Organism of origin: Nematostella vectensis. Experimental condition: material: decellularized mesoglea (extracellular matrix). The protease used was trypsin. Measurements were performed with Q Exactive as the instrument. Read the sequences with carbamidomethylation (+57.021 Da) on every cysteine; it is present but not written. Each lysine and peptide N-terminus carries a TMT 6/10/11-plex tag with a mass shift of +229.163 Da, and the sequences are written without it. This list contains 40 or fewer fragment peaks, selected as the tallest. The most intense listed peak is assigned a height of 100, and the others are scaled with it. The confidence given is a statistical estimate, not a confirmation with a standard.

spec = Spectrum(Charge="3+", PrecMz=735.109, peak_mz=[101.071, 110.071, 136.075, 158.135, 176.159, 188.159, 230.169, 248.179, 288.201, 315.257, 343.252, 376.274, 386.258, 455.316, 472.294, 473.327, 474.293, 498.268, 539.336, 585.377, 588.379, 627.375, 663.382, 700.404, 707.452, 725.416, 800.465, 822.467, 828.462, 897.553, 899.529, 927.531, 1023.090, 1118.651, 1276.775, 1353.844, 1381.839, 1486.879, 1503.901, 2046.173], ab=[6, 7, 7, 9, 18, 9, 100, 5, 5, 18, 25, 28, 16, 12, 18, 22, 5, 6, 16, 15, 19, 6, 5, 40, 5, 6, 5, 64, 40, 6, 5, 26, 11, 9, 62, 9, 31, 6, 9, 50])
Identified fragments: 376.274 y1 | 539.336 y2 | 725.416 y3 | 822.467 y4 | 1276.775 y6 | 1503.901 y8 | 343.252 b1 | 472.294 b2 | 585.377 b3 | 700.404 b4 | 828.462 b5 | 927.531 b6 | 1381.839 b8 | 1486.879 y8-NH3 | 315.257 a1 | 800.465 a5 | 899.529 a6 | 1353.844 a8 | 455.316 int. PK | 101.071 immonium Q | 136.075 immonium Y | 230.169 cleaved tag
Top candidate: IELDQVPKPWYK
Probability: 99%
Close rivals: none close
Modified residues: only the fixed ones
Calculated mass: 2202.3021 Da
Matched intensity: 72%
Cleavages seen: 10 of 11
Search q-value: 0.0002
Source protein: Dynein axonemal heavy chain 7 (NEMVEDRAFT_v1g161999, A7RRR2)
Measured neutral mass: 2202.305 Da
Order taken from the database: P7-K8